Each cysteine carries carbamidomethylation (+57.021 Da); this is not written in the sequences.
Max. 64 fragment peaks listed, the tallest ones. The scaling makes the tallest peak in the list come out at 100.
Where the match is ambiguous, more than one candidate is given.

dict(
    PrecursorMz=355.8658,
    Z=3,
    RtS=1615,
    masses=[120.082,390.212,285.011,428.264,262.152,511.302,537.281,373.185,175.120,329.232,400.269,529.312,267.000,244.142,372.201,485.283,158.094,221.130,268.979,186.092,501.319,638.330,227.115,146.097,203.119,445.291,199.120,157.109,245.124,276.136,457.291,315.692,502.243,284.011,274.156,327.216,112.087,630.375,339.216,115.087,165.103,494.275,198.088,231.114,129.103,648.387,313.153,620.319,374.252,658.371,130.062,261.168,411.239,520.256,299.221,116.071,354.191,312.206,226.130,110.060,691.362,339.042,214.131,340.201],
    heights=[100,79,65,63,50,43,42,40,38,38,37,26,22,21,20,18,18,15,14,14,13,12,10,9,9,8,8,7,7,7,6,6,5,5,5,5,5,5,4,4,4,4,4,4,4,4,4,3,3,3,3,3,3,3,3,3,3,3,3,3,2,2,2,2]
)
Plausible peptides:
#1 RSIATFQSR [firm]
Calculated mass: 1064.5727 Da | Mass error: +2.7 ppm | Source protein: Polyunsaturated fatty acid lipoxygenase ALOX15B (ALOX15B, O15296) | Protein positions: 635-643 | Precursor neutral mass: 1064.576 Da | Stretches of unproven order: R1-S2, I3-A4
Peak annotations:
y1 175.120
y2 262.152
y3 390.212
y4 537.281
y5 638.330
b2 244.142
b4 428.264
b5 529.312
y1-H2O 157.109
y1-NH3 158.094
y2-NH3 245.124
y3-H2O 372.201
y3-NH3 373.185
y4-NH3 520.256
y5-H2O 620.319
y6-H2O 691.362
b2-H2O 226.130
b2-NH3 227.115
b3-H2O 339.216
b3-NH3 340.201
b4-NH3 411.239
b5-H2O 511.302
b6-H2O 658.371
a3 329.232
a4 400.269
a5 501.319
int FQ 276.136
immonium R-NH3 112.087
immonium F 120.082

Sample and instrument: Sample species: Homo sapiens. The protease used was trypsin. Fragmented using HCD.